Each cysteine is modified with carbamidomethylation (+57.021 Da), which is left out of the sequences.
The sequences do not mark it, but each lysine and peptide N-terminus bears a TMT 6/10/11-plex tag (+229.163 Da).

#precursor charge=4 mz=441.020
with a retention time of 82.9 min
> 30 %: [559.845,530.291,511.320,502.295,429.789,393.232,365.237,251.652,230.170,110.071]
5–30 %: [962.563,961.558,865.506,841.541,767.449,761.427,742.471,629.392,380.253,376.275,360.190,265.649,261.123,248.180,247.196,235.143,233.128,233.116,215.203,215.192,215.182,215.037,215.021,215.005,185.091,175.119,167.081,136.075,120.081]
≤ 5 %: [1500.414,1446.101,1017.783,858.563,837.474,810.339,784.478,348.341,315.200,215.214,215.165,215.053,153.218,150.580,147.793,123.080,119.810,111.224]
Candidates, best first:
* YHLPYVLNRK, 99%
Mods: only the fixed ones
Backbone bonds with an ion: 7 of 9
Residues whose order the peaks leave open: L7-R9
Ion assignments:
  110.071 Imm-H
  136.075 Imm-Y
  230.170 cleaved tag
  233.128 internal-PY-CO
  261.123 internal-PY
  265.649 b2++
  315.200 y3-NH3++
  360.190 internal-PYV
  365.237 a1
  376.275 y1
  380.253 y4++
  393.232 b1
  429.789 y5++
  502.295 a2
  511.320 y6++
  530.291 b2
  559.845 y7++
  629.392 y3-NH3
  742.471 y4-NH3
  841.541 y5-NH3
  858.563 y5

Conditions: Protein digestion was performed with trypsin.